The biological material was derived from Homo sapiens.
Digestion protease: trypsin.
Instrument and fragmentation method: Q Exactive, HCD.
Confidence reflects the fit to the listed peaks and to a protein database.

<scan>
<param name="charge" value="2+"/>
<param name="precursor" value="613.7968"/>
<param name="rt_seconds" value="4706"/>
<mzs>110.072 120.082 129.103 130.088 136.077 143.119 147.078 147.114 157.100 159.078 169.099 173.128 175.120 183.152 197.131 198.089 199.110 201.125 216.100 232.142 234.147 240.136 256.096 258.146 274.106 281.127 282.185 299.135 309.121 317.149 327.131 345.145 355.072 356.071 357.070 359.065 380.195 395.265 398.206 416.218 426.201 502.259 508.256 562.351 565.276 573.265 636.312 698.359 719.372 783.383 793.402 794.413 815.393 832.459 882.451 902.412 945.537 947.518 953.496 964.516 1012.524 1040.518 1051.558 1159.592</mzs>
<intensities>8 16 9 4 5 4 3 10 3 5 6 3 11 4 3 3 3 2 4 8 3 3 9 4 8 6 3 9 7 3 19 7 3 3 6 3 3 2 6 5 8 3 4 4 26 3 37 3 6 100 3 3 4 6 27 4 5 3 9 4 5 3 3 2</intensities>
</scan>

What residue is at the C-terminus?
Arginine (R)

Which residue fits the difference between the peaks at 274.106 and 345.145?
A difference of 71.039 is observed; it matches alanine (A), residue mass 71.037.

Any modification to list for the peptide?
No, none to report.

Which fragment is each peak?
120.08 immonium F, 159.08 a2, 175.12 y1, 198.09 int. GSA-H2O, 216.10 int. GSA, 232.14 y2, 240.14 int. SAV-H2O, 256.10 b3-H2O, 258.15 int. SAV, 274.11 b3, 317.15 a4, 327.13 b4-H2O, 345.15 b4, 426.20 b5-H2O, 508.26 y4, 565.28 y5, 573.27 b6-H2O, 636.31 y6, 783.38 y7, 882.45 y8, 953.50 y9, 1040.52 y10

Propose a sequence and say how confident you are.
EGSAVFAGFEGR, probability 99%

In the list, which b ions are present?
b3 and b4.

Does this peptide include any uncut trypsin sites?
None were missed.

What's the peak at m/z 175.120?
Ion: y1. m/z: 175.120. Corresponds to the last residue (R), charge 1+.